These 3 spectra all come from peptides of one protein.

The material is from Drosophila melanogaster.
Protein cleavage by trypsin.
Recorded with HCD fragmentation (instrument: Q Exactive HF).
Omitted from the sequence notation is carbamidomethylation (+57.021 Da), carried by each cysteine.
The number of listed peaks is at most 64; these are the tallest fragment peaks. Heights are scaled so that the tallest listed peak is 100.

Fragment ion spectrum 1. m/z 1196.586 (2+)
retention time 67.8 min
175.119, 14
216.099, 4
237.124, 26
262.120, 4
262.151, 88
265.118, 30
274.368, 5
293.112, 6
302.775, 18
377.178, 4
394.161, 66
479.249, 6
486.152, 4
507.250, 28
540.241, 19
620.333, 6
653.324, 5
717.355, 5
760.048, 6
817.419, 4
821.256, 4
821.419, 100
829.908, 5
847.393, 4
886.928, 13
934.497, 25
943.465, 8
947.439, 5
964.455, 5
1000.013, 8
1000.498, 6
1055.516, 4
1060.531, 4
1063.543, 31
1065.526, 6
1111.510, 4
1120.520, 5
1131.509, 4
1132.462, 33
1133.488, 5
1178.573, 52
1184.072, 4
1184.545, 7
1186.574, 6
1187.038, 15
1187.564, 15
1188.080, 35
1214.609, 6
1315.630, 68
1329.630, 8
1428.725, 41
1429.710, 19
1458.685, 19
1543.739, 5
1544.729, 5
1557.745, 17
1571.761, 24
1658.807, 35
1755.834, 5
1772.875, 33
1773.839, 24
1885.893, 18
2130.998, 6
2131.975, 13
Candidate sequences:
1. TYEILNTELHDELPALYDSR: 99%
Annotation:
175.119, 14 <y1>
216.099, 4 <int(NT)>
237.124, 26 <a2>
262.120, 4 <unassigned>
262.151, 88 <y2>
265.118, 30 <b2>
274.368, 5 <unassigned>
293.112, 6 <int(YE)>
302.775, 18 <unassigned>
377.178, 4 <y3>
394.161, 66 <b3>
479.249, 6 <a4>
486.152, 4 <unassigned>
507.250, 28 <b4>
540.241, 19 <y4>
620.333, 6 <b5>
653.324, 5 <y5>
717.355, 5 <b6-NH3>
760.048, 6 <unassigned>
817.419, 4 <b7-H2O>
821.256, 4 <unassigned>
821.419, 100 <y7>
829.908, 5 <y14(2+)>
847.393, 4 <unassigned>
886.928, 13 <y15(2+)>
934.497, 25 <y8>
943.465, 8 <y16(2+)>
947.439, 5 <b8-NH3>
964.455, 5 <b8>
1000.013, 8 <y17(2+)>
1000.498, 6 <unassigned>
1055.516, 4 <y18-H2O(2+)>
1060.531, 4 <b9-NH3>
1063.543, 31 <y9>
1065.526, 6 <unassigned>
1111.510, 4 <unassigned>
1120.520, 5 <unassigned>
1131.509, 4 <unassigned>
1132.462, 33 <unassigned>
1133.488, 5 <unassigned>
1178.573, 52 <y10>
1184.072, 4 <unassigned>
1184.545, 7 <unassigned>
1186.574, 6 <unassigned>
1187.038, 15 <unassigned>
1187.564, 15 <parent-H2O(2+)>
1188.080, 35 <parent-NH3(2+)>
1214.609, 6 <b10>
1315.630, 68 <y11>
1329.630, 8 <b11>
1428.725, 41 <y12>
1429.710, 19 <unassigned>
1458.685, 19 <b12>
1543.739, 5 <unassigned>
1544.729, 5 <unassigned>
1557.745, 17 <y13>
1571.761, 24 <b13>
1658.807, 35 <y14>
1755.834, 5 <y15-NH3>
1772.875, 33 <y15>
1773.839, 24 <unassigned>
1885.893, 18 <unassigned>
2130.998, 6 <b18>
2131.975, 13 <unassigned>

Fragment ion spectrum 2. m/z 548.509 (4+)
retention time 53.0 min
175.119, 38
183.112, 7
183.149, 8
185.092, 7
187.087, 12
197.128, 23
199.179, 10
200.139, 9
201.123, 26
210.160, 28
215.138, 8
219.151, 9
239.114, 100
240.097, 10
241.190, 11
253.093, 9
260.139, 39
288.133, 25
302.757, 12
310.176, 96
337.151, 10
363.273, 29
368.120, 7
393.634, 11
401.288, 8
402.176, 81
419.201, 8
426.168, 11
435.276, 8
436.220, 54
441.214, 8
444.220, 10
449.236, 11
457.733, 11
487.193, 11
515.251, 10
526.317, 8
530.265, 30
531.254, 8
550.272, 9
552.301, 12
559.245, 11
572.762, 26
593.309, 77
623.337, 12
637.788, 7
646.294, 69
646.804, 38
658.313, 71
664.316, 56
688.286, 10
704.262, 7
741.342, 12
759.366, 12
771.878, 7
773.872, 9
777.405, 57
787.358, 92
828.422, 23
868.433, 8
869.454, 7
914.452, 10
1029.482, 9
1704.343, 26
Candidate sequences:
1. VDRTADEIFDDHLNNFNR: 99%
Annotation:
175.119, 38 <y1>
183.112, 7 <unassigned>
183.149, 8 <unassigned>
185.092, 7 <unassigned>
187.087, 12 <unassigned>
197.128, 23 <unassigned>
199.179, 10 <unassigned>
200.139, 9 <unassigned>
201.123, 26 <unassigned>
210.160, 28 <unassigned>
215.138, 8 <unassigned>
219.151, 9 <unassigned>
239.114, 100 <unassigned>
240.097, 10 <unassigned>
241.190, 11 <unassigned>
253.093, 9 <unassigned>
260.139, 39 <unassigned>
288.133, 25 <unassigned>
302.757, 12 <unassigned>
310.176, 96 <unassigned>
337.151, 10 <unassigned>
363.273, 29 <unassigned>
368.120, 7 <int(DDH)>
393.634, 11 <unassigned>
401.288, 8 <unassigned>
402.176, 81 <unassigned>
419.201, 8 <y3-NH3>
426.168, 11 <unassigned>
435.276, 8 <unassigned>
436.220, 54 <unassigned>
441.214, 8 <unassigned>
444.220, 10 <int(DRTA)>
449.236, 11 <unassigned>
457.733, 11 <y7(2+)>
487.193, 11 <unassigned>
515.251, 10 <y8(2+)>
526.317, 8 <unassigned>
530.265, 30 <unassigned>
531.254, 8 <unassigned>
550.272, 9 <y4>
552.301, 12 <unassigned>
559.245, 11 <unassigned>
572.762, 26 <y9(2+)>
593.309, 77 <unassigned>
623.337, 12 <unassigned>
637.788, 7 <y10-NH3(2+)>
646.294, 69 <y10(2+)>
646.804, 38 <unassigned>
658.313, 71 <b6>
664.316, 56 <y5>
688.286, 10 <unassigned>
704.262, 7 <unassigned>
741.342, 12 <unassigned>
759.366, 12 <a7>
771.878, 7 <unassigned>
773.872, 9 <unassigned>
777.405, 57 <y6>
787.358, 92 <b7>
828.422, 23 <unassigned>
868.433, 8 <unassigned>
869.454, 7 <unassigned>
914.452, 10 <y7>
1029.482, 9 <y8>
1704.343, 26 <unassigned>

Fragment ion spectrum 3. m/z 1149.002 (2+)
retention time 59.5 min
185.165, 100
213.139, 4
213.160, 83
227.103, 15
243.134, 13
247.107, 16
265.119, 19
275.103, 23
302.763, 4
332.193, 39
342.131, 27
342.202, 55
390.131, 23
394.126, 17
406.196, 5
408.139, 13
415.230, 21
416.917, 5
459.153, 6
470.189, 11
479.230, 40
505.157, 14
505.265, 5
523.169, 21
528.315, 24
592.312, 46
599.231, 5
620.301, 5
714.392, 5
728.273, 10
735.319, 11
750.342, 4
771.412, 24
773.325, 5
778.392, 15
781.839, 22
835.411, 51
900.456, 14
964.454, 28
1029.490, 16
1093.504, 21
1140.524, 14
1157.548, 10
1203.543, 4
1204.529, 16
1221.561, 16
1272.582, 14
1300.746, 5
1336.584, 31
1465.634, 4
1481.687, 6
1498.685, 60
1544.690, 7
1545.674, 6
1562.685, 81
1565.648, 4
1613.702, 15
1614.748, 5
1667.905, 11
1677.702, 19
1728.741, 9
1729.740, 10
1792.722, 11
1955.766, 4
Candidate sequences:
1. VIEYDDPEDQEEGWLM[+15.9949]GQK: 99%
Annotation:
185.165, 100 <a2>
213.139, 4 <unassigned>
213.160, 83 <b2>
227.103, 15 <int(PE)>
243.134, 13 <int(IE)>
247.107, 16 <unassigned>
265.119, 19 <unassigned>
275.103, 23 <unassigned>
302.763, 4 <unassigned>
332.193, 39 <y3>
342.131, 27 <int(DPE)>
342.202, 55 <b3>
390.131, 23 <int(EYD-H2O)>
394.126, 17 <int(YDD)>
406.196, 5 <int(IEY)>
408.139, 13 <int(EYD)>
415.230, 21 <y4-CH4SO>
416.917, 5 <unassigned>
459.153, 6 <unassigned>
470.189, 11 <int(PEDQ)>
479.230, 40 <y4>
505.157, 14 <unassigned>
505.265, 5 <b4>
523.169, 21 <int(EYDD)>
528.315, 24 <y5-CH4SO>
592.312, 46 <y5>
599.231, 5 <int(PEDQE)>
620.301, 5 <b5>
714.392, 5 <y6-CH4SO>
728.273, 10 <int(PEDQEE)>
735.319, 11 <b6>
750.342, 4 <unassigned>
771.412, 24 <y7-CH4SO>
773.325, 5 <y13-NH3(2+)>
778.392, 15 <y6>
781.839, 22 <y13(2+)>
835.411, 51 <y7>
900.456, 14 <y8-CH4SO>
964.454, 28 <y8>
1029.490, 16 <unassigned>
1093.504, 21 <y9>
1140.524, 14 <unassigned>
1157.548, 10 <unassigned>
1203.543, 4 <y10-H2O>
1204.529, 16 <y10-NH3>
1221.561, 16 <y10>
1272.582, 14 <y11-CH4SO>
1300.746, 5 <unassigned>
1336.584, 31 <y11>
1465.634, 4 <y12>
1481.687, 6 <unassigned>
1498.685, 60 <y13-CH4SO>
1544.690, 7 <y13-H2O>
1545.674, 6 <y13-NH3>
1562.685, 81 <y13>
1565.648, 4 <unassigned>
1613.702, 15 <y14-CH4SO>
1614.748, 5 <unassigned>
1667.905, 11 <unassigned>
1677.702, 19 <y14>
1728.741, 9 <y15-CH4SO>
1729.740, 10 <y15-CH4SO M+1>
1792.722, 11 <y15>
1955.766, 4 <y16>

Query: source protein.
Amphiphysin (Amph, Q7KLE5).

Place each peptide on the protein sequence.
VDRTADEIFDDHLNNFNR (31-48), TYEILNTELHDELPALYDSR (181-200), VIEYDDPEDQEEGWLMGQK (567-585).

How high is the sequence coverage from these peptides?
The coverage comes to 57 of 602 residues, or 9%.